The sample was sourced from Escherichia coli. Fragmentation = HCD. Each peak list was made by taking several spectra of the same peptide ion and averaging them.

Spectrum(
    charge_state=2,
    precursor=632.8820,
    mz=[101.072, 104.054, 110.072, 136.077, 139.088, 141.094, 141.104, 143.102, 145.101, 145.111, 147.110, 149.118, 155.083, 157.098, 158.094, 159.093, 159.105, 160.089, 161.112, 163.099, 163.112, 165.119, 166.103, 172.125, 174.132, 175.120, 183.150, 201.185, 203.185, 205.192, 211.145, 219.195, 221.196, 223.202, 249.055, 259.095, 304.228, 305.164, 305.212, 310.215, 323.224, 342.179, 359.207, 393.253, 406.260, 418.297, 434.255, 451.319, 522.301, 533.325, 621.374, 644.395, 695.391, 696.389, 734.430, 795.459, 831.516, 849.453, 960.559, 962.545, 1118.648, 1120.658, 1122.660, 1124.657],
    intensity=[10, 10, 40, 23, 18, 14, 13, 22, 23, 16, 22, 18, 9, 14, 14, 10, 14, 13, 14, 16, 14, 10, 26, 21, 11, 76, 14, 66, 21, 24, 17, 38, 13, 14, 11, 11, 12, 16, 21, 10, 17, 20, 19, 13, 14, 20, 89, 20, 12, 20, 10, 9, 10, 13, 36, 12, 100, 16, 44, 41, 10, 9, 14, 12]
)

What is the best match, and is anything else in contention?
1. (itraq8)-EPLVTVFR	0.99

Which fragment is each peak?
831.52 y7, 434.26 b1, 175.12 y1, 305.21 intact tag, 305.16 y2-NH3, 158.09 y1-NH3, 406.26 a1, 522.30 y4, 621.37 y5, 310.22 int(PLV), 644.40 b3

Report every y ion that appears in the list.
y1, y4, y5 and y7.

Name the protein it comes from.
Proton/glutamate-aspartate symporter (gltP, P21345), residues 183 to 190.

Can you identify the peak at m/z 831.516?
The peak at m/z 831.516 comes from y7, that is, the last 7 residues (PLVTVFR), charge 1+.